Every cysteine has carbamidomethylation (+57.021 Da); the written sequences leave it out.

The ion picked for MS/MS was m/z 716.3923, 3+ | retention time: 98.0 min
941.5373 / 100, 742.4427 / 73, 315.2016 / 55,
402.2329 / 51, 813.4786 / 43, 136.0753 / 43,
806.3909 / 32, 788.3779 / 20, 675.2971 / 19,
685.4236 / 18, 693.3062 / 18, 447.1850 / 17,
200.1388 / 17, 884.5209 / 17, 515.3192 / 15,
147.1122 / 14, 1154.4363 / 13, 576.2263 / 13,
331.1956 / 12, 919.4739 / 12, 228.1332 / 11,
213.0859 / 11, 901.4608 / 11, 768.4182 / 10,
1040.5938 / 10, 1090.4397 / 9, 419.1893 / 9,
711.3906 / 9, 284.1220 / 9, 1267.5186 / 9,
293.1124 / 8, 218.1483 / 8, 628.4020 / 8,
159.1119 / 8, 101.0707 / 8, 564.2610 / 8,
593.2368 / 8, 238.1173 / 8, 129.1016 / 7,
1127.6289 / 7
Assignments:
* 147.1122 = y1 +K
* 218.1483 = y2 +A
* 315.2016 = y3 +P
* 402.2329 = y4 +S
* 515.3192 = y5 +I
* 628.4020 = y6 +L
* 685.4236 = y7 +G
* 742.4427 = y8 +G
* 813.4786 = y9 +A
* 884.5209 = y10 +A
* 941.5373 = y11 +G
* 1127.6289 = y13 +SV
* 693.3062 = b6
* 806.3909 = b7 +L
* 919.4739 = b8 +L
* 129.1016 = y1-H2O
* 200.1388 = y2-H2O
* 213.0859 = b2-H2O
* 284.1220 = b3-H2O
* 447.1850 = b4-H2O
* 576.2263 = b5-H2O
* 675.2971 = b6-H2O
* 788.3779 = b7-H2O
* 901.4608 = b8-H2O
* 228.1332 = internal-VGA
* 293.1124 = internal-YE
* 136.0753 = Y immonium
Likeliest peptide: ETAYEVLLTSVGAAGGLISPAK [0.99]
PTMs: none
Chemical formula: C96H159N23O32
Calculated monoisotopic mass: 2146.1522 Da
Precursor error: +1.4 ppm
Bond coverage: 15 of 21
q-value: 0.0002
Observed mass: 2146.155 Da

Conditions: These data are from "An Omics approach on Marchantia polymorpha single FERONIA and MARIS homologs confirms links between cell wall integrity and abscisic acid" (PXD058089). Sample from Marchantia polymorpha. Sample conditions: run type: fraction series; material: thallus with rhizoids; pooled conditions: Tak-1, Tak-2, Mpfer-1, Mpmri-1; extract: strong cation exchange fractionation; fraction: SCX fraction 6. Protease: trypsin. MS instrument: Q Exactive Plus | fragmentation: HCD.